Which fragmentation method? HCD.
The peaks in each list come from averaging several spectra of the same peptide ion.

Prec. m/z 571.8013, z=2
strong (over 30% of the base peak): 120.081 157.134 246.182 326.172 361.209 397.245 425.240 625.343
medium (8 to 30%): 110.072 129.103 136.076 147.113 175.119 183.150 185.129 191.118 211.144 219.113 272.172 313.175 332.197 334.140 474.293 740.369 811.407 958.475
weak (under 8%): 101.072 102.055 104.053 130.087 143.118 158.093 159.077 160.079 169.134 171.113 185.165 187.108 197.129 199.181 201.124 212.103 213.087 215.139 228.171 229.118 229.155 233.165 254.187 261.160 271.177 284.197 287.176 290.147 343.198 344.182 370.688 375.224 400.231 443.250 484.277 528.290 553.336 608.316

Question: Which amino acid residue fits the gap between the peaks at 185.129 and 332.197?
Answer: Gap of 147.068 observed, consistent with residue mass 147.068 for phenylalanine (F).

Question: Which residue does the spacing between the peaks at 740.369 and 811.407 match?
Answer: The two peaks differ by 71.038; this matches alanine (A), residue mass 71.037.

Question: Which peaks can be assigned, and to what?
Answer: [(101.072, "immonium Q"), (120.081, "immonium F"), (157.134, "a2"), (158.093, "y1-NH3"), (175.119, "y1"), (185.129, "b2"), (272.172, "y2"), (313.175, "y5^2"), (332.197, "b3"), (334.140, "int FAD"), (370.688, "y6^2"), (400.231, "y3"), (528.290, "y4"), (608.316, "y5-NH3"), (625.343, "y5"), (740.369, "y6"), (811.407, "y7"), (958.475, "y8")]

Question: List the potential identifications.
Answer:
  ALFADPQQPR (confident)